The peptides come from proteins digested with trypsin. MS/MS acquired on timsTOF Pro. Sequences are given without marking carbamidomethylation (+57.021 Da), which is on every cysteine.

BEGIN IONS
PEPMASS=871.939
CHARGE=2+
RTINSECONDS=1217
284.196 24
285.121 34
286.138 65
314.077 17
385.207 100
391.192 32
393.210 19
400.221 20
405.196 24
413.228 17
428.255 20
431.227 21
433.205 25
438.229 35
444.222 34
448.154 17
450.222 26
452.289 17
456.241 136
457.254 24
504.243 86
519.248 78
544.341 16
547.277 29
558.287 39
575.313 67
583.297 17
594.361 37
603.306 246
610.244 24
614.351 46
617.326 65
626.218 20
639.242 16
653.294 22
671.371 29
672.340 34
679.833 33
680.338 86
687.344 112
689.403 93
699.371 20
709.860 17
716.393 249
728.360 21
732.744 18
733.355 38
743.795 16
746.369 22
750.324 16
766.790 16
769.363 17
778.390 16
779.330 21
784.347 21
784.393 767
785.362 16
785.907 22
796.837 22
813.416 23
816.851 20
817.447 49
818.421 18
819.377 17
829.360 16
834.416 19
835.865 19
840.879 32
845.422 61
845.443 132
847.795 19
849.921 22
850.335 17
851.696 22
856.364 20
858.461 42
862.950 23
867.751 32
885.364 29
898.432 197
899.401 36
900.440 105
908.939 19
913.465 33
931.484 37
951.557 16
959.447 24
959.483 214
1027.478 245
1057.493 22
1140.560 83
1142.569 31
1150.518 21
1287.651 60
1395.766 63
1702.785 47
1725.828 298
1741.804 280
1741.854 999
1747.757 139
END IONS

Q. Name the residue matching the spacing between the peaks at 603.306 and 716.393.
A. The interval measures 113.087 and matches leucine or isoleucine (L/I), residue mass 113.084.

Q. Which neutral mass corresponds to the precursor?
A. Multiplying (m/z − 1.00728) by 2 gives a neutral mass of 1741.863 Da.

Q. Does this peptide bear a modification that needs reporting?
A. Modifications to report: none.

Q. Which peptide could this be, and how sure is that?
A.
1) GDLVAFIENPPAGASER - high

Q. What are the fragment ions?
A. 784.393 -> y8, 716.393 -> b7, 603.306 -> b6, 1027.478 -> y10, 959.483 -> b9, 898.432 -> y9, 456.241 -> b5, 845.443 -> b8, 687.344 -> y7, 385.207 -> b4, 504.243 -> internal FIEN, 1140.560 -> y11, 519.248 -> y5, 575.313 -> a6, 286.138 -> b3, 1287.651 -> y12, 817.447 -> a8, 931.484 -> a9, 438.229 -> b5-H2O, 444.222 -> y4-H2O, 679.833 -> y13++, 391.192 -> y3, 284.196 -> internal LVA, 862.950 -> prec-H2O++, 785.907 -> y15++, 834.416 -> y16-H2O++

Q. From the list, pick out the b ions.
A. b3, b4, b5, b6, b7, b8 and b9.

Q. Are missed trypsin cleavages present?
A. Missed sites: 0.